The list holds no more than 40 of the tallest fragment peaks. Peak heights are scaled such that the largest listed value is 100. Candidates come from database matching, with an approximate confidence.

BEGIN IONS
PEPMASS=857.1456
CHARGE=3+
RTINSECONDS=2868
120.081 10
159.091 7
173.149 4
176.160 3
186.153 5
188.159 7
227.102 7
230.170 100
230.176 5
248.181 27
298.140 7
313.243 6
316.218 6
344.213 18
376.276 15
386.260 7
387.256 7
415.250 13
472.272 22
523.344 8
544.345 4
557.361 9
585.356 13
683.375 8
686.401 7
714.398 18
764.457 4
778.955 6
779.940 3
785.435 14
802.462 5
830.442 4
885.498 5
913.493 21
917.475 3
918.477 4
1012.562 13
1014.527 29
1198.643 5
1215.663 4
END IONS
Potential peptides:
#1 [TMT6plex]-NAGIEAQVWK[TMT6plex]PSFC[Carbamidomethyl]FK[TMT6plex] - 99%
PTMs: a TMT 6/10/11-plex tag on the N-terminus, a TMT 6/10/11-plex tag on K10, carbamidomethylation on C14 and a TMT 6/10/11-plex tag on K16; Monoisotopic mass: 2568.4131 Da; Share of listed intensity explained: 77%; Bonds covered: 15 of 15; From protein: Synaptopodin (Synpo, Q9Z327); Species: Rattus norvegicus; Order not fixed by the main ion series: none
Explained peaks: 120.08 is Imm-F | 159.09 is Imm-W | 230.17 is cleaved tag | 316.22 is a1 | 344.21 is b1 | 376.28 is y1 | 387.26 is a2 | 415.25 is b2 | 472.27 is b3 | 523.34 is y2 | 544.35 is internal-WK[TMT6plex] | 557.36 is a4 | 585.36 is b4 | 683.38 is y3 | 686.40 is y7^2 | 714.40 is b5 | 785.44 is b6 | 830.44 is y4 | 885.50 is a7 | 913.49 is b7 | 917.48 is y5 | 1012.56 is b8 | 1014.53 is y6 | 1198.64 is b9

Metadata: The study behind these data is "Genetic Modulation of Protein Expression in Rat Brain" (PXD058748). Sample: Rattus norvegicus. Digestion protease: trypsin. The fragmentation method was HCD, and the measurements were made on Orbitrap Fusion.